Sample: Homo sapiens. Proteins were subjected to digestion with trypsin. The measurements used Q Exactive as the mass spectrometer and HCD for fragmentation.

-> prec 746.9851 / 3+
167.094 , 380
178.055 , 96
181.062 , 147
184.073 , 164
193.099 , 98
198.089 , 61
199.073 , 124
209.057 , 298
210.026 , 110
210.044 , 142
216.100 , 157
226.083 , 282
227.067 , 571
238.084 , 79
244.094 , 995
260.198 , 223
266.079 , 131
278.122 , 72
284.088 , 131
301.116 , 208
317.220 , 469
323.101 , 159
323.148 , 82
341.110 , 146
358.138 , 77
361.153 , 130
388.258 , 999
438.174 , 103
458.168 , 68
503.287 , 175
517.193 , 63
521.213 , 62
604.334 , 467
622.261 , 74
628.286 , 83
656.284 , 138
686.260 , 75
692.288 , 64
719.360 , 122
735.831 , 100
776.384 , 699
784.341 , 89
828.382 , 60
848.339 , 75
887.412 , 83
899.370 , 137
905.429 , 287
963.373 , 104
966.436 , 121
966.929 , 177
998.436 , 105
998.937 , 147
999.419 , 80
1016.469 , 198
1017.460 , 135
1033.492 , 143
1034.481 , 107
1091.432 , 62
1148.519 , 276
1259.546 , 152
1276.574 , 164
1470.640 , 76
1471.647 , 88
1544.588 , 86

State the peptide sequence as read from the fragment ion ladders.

The uncharged mass of the precursor at m/z 746.9851 (3+) is 2237.933 Da.

y ions in order from the C-terminus, measured from water plus a proton (19.018):
y2 260.198: +241.180 = a gap that could be K + L/I
y3 317.220: +57.022 = G
y4 388.258: +71.038 = A
y5 503.287: +115.029 = D
y6 604.334: +101.047 = T
y7 719.360: +115.026 = D
y8 776.384: +57.024 = G
y9 905.429: +129.045 = E
y10 1033.492: +128.063 = Q
y11 1148.519: +115.027 = D
y12 1276.574: +128.055 = Q
y(n) 1470.640: +194.066 = a gap that could be G + H
Last y ion to whole peptide (MH+): 768.30 = an open gap

b ions: N-terminus first, starting mass one proton (1.007):
b2 244.094: +243.087 = a gap that could be D + Q, or E + N, or G + W
b3 301.116: +57.022 = G
b4 358.138: +57.022 = G
b(n) 963.373: +605.235 = an open gap
b(n) 1091.432: +128.059 = Q

Across the two ladders, b 358.138 to the complement of y 1470.640: 411.17 = an open gap

Partial sequence: [gap 243.087]GG[gap 411.17][gap 194.066]QDQEGDTDAG[gap 241.180].

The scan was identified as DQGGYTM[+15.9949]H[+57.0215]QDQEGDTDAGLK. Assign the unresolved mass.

DQ accounts for the 243.087 gap (calc. 243.086).
YTM[+15.9949] accounts for the 411.17 gap (calc. 411.146).
H[+57.0215] accounts for the 194.066 gap (calc. 194.080).
LK accounts for the 241.180 gap (calc. 241.179).
Its calculated mass is 2237.913 Da, and the precursor gives 2237.933.

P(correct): 0.90
Marked peaks:
mz,ion
260.20,y2 +LK
317.22,y3 +G
388.26,y4 +A
503.29,y5 +D
604.33,y6 +T
719.36,y7 +D
776.38,y8 +G
905.43,y9 +E
1033.49,y10 +Q
1148.52,y11 +D
1276.57,y12 +Q
1470.64,y13 +H[+57.0215]
735.83,y13 2+
998.44,y18 2+
244.09,b2 +DQ
301.12,b3 +G
358.14,b4 +G
963.37,b8
1091.43,b9 +Q
887.41,y9-H2O
1016.47,y10-NH3
1259.55,y12-NH3
226.08,b2-H2O
227.07,b2-NH3
284.09,b3-NH3
341.11,b4-NH3
899.37,b8-CH4SO
216.10,a2
323.15,internal-H[+57.0215]Q
438.17,internal-H[+57.0215]QD
998.94,y18 2+ isotope
1471.65,y13 isotope